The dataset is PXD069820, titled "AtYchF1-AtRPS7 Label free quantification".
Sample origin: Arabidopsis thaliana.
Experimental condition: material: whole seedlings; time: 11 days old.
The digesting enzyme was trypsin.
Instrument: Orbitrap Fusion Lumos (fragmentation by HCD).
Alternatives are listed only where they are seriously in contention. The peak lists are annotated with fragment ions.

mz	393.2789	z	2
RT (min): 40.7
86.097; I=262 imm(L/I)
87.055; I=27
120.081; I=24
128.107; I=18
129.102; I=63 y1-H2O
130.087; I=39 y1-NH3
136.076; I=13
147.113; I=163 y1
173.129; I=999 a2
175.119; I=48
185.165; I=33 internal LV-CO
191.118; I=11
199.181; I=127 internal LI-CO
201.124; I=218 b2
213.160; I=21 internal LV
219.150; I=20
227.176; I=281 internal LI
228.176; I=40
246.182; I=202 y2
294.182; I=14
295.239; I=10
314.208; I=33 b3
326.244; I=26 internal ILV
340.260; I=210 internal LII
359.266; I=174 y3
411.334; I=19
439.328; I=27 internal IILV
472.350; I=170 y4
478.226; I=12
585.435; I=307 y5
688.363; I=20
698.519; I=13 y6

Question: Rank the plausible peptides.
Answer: SLIILVK (very strong, 99%)

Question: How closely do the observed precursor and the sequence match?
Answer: The theoretical value, m/z 393.2784, yields a relative error of +1.3 ppm.

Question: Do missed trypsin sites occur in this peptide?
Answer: None present.